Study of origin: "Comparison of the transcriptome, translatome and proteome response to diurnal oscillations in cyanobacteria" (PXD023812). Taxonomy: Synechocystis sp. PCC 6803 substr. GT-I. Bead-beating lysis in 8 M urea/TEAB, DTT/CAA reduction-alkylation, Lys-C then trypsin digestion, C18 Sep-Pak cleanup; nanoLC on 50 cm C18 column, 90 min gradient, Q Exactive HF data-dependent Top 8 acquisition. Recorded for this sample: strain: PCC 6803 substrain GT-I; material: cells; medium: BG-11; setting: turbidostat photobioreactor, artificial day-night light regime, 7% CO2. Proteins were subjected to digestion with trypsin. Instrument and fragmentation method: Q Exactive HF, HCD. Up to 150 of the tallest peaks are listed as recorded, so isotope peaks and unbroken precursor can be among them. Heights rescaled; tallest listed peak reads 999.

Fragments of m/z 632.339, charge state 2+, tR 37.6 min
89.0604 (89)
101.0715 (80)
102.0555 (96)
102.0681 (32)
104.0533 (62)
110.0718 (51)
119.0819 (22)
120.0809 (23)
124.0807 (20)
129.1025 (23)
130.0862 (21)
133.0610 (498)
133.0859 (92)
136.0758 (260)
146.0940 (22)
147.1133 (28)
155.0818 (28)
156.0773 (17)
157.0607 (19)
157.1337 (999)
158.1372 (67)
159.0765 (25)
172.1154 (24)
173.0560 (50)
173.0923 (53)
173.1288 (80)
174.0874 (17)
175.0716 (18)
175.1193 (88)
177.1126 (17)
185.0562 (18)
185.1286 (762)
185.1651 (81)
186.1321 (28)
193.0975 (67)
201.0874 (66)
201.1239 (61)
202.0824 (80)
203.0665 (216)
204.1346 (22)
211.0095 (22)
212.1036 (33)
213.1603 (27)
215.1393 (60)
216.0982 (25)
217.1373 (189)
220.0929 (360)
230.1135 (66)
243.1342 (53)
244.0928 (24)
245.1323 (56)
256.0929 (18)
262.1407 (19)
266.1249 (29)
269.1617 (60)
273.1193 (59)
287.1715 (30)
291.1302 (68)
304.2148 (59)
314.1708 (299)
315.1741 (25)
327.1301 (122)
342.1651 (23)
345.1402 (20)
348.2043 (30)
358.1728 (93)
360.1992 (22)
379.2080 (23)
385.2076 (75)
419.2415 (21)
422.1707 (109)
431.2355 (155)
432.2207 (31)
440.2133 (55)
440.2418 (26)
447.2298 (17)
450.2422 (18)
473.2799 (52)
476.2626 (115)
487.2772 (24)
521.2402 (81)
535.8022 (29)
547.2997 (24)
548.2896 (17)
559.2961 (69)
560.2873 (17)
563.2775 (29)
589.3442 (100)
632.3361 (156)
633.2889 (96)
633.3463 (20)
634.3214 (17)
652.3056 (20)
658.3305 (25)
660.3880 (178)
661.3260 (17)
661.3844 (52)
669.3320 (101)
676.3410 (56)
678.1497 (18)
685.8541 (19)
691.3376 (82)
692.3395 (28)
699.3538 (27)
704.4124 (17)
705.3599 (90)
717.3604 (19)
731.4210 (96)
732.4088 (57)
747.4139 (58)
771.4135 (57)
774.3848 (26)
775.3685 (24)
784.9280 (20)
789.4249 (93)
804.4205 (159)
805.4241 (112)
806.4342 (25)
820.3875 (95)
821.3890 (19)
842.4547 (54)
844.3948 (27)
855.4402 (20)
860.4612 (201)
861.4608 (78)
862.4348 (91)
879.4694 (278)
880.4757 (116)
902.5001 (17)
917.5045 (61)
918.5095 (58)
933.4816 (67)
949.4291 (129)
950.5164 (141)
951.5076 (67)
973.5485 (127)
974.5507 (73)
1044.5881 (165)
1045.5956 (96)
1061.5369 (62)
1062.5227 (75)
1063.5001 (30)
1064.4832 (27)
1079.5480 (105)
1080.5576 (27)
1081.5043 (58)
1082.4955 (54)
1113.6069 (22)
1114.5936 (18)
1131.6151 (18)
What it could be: {"ALEAPLHQLASN": "very high, 99%"}
Mods: none; Elemental formula: C55H90N16O18; Calculated mass: 1262.6619 Da; Species: Synechocystis sp.; Cleavage: one end was not made by the enzyme; Residues whose order the peaks leave open: A1-L2, P5-L6
Ion assignments: 157.1337 (a2), 185.1286 (b2), 133.0610 (y1), 220.0929 (y2), 314.1708 (b3), 879.4694 (y8), 203.0665 (y2-NH3), 860.4612 (b8), 660.3880 (int PLHQLA), 1044.5881 (b10), 632.3361 (parent(2+)), 431.2355 (y8-H2O(2+)), 973.5485 (b9), 880.4757 (y8 13C), 476.2626 (int PLHQ), 1079.5480 (y10), 669.3320 (y6), 589.3442 (int PLHQL), 1045.5956 (b10 13C), 102.0555 (imm. E), 862.4348 (y8-NH3), 101.0715 (imm. Q), 202.0824 (y2-H2O), 861.4608 (b8 13C), 385.2076 (b4), 1062.5227 (y10-NH3), 974.5507 (b9 13C), 291.1302 (y3), 158.1372 (a2 13C), 933.4816 (y9-NH3), 201.0874 (int EA), 1061.5369 (y10-H2O), 215.1393 (int LE-CO), 273.1193 (y3-H2O), 732.4088 (b7), 842.4547 (b8-H2O), 173.0923 (int EA-CO), 243.1342 (int LE), 110.0718 (imm. H), 348.2043 (int PLH), 266.1249 (int HQ), 186.1321 (b2 13C), 1080.5576 (y10 13C), 440.2418 (y8(2+)), 315.1741 (b3 13C), 159.0765 (int AS), 487.2772 (b9(2+)), 379.2080 (int LHQ), 1113.6069 (b11-H2O), 419.2415 (int APLH), 652.3056 (y6-NH3), 1114.5936 (b11-NH3), 1131.6151 (b11), 704.4124 (a7)